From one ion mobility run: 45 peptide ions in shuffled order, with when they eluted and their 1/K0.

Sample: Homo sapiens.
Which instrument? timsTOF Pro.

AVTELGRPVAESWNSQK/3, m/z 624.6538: 44.1 min, 1/K0 0.837
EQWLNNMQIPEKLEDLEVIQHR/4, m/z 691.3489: 82.8 min, 1/K0 0.907
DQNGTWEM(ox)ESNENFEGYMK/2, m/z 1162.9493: 61.6 min, 1/K0 1.225
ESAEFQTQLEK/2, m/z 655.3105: 37.2 min, 1/K0 0.948
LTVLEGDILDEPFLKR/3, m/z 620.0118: 83.9 min, 1/K0 0.880
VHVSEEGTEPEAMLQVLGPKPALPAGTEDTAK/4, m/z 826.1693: 70.9 min, 1/K0 1.064
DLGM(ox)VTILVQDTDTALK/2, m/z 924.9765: 85.9 min, 1/K0 1.107
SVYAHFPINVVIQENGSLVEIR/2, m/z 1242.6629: 86.2 min, 1/K0 1.337
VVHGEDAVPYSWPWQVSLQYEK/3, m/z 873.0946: 82.4 min, 1/K0 0.992
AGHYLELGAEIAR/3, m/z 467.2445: 49.0 min, 1/K0 0.780
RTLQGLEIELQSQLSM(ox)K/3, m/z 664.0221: 66.9 min, 1/K0 0.961
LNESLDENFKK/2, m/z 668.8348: 33.1 min, 1/K0 0.972
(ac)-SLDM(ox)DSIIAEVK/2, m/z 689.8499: 43.4 min, 1/K0 0.982
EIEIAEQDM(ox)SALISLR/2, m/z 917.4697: 72.7 min, 1/K0 1.128
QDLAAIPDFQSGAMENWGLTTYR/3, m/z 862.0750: 92.5 min, 1/K0 0.961
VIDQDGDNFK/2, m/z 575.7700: 28.7 min, 1/K0 0.886
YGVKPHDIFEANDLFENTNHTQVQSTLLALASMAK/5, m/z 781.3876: 94.8 min, 1/K0 0.894
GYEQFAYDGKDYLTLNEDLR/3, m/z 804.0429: 72.5 min, 1/K0 1.054
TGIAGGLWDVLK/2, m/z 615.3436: 82.4 min, 1/K0 0.949
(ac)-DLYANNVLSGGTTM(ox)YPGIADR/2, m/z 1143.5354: 63.2 min, 1/K0 1.245
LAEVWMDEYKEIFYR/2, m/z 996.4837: 86.3 min, 1/K0 1.227
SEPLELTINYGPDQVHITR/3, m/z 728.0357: 68.8 min, 1/K0 0.895
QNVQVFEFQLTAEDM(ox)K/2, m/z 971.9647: 71.7 min, 1/K0 1.128
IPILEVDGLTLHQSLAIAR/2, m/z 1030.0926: 84.9 min, 1/K0 1.295
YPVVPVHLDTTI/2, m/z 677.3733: 74.5 min, 1/K0 0.987
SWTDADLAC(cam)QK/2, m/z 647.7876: 41.4 min, 1/K0 0.942
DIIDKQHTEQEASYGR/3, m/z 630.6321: 29.9 min, 1/K0 0.862
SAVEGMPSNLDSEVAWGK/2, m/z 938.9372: 65.7 min, 1/K0 1.107
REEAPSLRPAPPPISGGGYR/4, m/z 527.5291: 42.2 min, 1/K0 0.875
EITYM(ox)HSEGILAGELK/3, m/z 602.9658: 53.8 min, 1/K0 0.827
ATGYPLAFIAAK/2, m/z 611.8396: 68.9 min, 1/K0 0.920
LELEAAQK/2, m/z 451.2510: 28.2 min, 1/K0 0.801
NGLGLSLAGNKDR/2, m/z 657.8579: 56.6 min, 1/K0 1.038
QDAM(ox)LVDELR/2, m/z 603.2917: 47.0 min, 1/K0 0.917
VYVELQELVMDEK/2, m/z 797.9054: 77.6 min, 1/K0 1.062
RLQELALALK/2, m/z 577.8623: 49.9 min, 1/K0 0.975
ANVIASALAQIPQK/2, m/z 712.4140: 70.5 min, 1/K0 1.045
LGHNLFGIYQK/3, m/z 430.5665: 48.5 min, 1/K0 0.776
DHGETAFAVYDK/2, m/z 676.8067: 37.7 min, 1/K0 0.956
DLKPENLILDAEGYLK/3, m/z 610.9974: 92.0 min, 1/K0 0.911
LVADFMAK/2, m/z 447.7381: 47.6 min, 1/K0 0.800
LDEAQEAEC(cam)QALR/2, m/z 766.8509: 39.8 min, 1/K0 1.001
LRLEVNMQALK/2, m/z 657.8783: 55.1 min, 1/K0 0.992
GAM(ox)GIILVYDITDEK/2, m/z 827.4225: 77.5 min, 1/K0 1.088
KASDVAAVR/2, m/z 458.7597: 4.3 min, 1/K0 0.794